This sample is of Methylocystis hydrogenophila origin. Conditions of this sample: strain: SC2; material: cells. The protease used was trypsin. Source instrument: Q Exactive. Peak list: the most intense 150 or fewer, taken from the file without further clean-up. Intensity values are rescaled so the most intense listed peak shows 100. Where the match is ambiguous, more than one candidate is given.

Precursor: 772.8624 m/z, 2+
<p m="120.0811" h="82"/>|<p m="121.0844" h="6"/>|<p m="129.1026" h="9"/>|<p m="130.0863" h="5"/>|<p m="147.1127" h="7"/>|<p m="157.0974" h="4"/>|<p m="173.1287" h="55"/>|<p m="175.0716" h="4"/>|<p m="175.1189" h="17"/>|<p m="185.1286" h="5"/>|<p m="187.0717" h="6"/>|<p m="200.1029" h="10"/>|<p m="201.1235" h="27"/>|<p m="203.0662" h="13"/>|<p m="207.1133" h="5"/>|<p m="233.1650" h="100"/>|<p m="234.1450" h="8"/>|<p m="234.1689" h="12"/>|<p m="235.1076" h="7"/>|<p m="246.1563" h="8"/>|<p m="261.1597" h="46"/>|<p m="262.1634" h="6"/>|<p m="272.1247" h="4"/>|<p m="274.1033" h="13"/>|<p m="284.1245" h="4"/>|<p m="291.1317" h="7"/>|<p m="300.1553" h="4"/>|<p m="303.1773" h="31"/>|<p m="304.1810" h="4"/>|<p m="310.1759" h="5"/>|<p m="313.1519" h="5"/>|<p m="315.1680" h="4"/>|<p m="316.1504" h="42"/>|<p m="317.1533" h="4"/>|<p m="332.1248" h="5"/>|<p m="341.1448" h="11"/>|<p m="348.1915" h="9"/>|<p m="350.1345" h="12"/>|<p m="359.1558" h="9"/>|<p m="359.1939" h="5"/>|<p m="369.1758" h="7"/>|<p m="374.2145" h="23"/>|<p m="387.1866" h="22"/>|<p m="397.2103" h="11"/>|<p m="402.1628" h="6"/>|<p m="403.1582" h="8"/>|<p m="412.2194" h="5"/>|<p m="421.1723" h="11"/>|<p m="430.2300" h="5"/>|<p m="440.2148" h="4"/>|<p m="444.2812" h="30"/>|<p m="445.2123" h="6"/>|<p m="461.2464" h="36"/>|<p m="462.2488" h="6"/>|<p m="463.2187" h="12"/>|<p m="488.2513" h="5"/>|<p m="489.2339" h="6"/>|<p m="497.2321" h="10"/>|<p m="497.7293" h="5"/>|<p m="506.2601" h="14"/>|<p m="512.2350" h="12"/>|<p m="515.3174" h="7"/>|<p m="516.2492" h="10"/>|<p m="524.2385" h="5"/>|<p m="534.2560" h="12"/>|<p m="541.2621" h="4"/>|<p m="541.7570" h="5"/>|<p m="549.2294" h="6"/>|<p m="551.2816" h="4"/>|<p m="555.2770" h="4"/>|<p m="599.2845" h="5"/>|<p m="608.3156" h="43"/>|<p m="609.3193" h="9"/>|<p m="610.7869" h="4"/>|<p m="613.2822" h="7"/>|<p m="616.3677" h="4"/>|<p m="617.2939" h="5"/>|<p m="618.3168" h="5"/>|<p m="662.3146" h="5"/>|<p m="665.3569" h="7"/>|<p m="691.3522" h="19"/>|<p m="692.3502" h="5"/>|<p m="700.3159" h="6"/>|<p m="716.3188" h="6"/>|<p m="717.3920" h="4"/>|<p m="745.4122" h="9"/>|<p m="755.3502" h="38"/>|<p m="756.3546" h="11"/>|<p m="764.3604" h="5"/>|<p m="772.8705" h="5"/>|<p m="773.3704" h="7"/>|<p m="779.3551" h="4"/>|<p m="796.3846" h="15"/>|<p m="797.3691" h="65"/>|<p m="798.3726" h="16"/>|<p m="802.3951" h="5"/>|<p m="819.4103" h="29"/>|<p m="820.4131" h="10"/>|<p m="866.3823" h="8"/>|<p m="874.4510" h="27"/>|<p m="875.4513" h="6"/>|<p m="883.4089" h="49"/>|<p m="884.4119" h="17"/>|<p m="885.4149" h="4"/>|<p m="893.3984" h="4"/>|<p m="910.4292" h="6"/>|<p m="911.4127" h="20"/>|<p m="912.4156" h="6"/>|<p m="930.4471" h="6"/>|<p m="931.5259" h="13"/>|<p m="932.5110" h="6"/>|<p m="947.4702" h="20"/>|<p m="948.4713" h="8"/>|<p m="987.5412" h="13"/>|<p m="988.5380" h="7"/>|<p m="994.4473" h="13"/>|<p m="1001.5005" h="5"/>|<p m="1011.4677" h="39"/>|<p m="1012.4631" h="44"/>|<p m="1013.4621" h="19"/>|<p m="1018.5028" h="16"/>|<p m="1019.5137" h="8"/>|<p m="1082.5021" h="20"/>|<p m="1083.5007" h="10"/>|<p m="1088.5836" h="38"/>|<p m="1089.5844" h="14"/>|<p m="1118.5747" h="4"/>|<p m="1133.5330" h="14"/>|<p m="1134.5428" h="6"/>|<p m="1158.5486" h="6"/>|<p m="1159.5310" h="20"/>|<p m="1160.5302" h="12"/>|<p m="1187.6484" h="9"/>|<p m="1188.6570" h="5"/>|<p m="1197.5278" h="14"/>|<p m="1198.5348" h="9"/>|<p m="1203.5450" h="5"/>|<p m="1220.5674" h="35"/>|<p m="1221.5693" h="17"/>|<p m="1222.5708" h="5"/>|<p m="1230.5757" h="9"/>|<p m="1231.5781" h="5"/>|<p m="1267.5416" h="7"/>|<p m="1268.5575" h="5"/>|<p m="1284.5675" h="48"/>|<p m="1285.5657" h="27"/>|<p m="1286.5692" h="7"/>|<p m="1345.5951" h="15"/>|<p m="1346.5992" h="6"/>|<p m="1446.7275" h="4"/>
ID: SLN(deam)AFTNPSTNSYK
Est. probability: 95%
Mods: deamidation on N3
Molecular formula: C67H101N17O25
Calculated mass: 1543.7155 Da
Precursor mass error: -3.4 ppm
Matched intensity: 26%
Order taken from the database: S1-L2, P8-N11
Peak annotations:
- F immonium, 120.0811
- a2+, 173.1287
- y9+ isotope, 1012.4631
- b3+, 316.1504
- y9+, 1011.4677
- b2+, 201.1235
- b4+, 387.1866
- y9+ 2nd isotope, 1013.4621
- y7+, 796.3846
- a5+, 506.2601
- y9-NH3+, 994.4473
- b5+, 534.2560
- y3+, 397.2103
- y9-H2O++, 497.2321
- b5-H2O+, 516.2492
- y1-H2O+, 129.1026
- parent++ isotope, 773.3704
- b4-H2O+, 369.1758
- y1+, 147.1127
- y10+, 1158.5486
- F immonium isotope, 121.0844
- y8+, 910.4292
- y1-NH3+, 130.0863
- y9-H2O++ isotope, 497.7293
- parent++, 772.8705
- a4+, 359.1939
- b6-H2O+, 617.2939
- y2+, 310.1759
- TNP internal, 313.1519
- y8-NH3+, 893.3984
- y7-NH3+, 779.3551
- LN(deam)A internal, 300.1553
- b3+ isotope, 317.1533